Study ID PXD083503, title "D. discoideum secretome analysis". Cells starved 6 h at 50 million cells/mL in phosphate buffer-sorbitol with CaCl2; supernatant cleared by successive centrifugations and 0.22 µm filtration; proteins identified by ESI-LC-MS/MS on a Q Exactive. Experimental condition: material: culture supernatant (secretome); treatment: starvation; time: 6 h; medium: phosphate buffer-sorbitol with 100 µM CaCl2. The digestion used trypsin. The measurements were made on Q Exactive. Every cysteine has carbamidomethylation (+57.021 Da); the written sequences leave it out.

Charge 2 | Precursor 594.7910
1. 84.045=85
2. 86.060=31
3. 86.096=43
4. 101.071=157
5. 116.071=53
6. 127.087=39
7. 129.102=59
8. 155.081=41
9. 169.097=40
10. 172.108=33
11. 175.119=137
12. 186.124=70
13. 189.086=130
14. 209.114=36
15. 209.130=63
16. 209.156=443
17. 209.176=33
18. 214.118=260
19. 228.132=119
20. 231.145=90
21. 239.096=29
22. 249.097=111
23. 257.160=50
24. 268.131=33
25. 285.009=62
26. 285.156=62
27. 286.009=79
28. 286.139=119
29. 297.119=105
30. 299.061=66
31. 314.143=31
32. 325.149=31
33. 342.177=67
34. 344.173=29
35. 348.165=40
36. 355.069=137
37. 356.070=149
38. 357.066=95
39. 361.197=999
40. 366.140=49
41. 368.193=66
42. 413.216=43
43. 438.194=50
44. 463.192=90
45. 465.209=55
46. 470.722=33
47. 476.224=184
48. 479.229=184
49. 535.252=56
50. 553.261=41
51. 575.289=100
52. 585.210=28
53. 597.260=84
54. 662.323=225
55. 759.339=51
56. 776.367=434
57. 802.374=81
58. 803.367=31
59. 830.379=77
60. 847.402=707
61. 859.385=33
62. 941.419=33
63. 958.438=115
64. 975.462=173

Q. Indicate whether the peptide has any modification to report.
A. Modifications to report: none.

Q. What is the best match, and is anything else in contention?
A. GGVQANSVDWR
Conf.: 0.99

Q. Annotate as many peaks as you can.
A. 175.119 y1+ | 361.197 y2+ | 476.224 y3+ | 575.289 y4+ | 662.323 y5+ | 776.367 y6+ | 847.402 y7+ | 975.462 y8+ | 214.118 b3+ | 342.177 b4+ | 413.216 b5+ | 344.173 y2-NH3+ | 759.339 y6-NH3+ | 830.379 y7-NH3+ | 958.438 y8-NH3+ | 479.229 y8-H2O++ | 325.149 b4-NH3+ | 597.260 b7-NH3+ | 186.124 a3+ | 228.132 internal VQ | 285.156 internal GVQ | 314.143 internal QAN | 84.045 immonium Q-NH3 | 101.071 immonium Q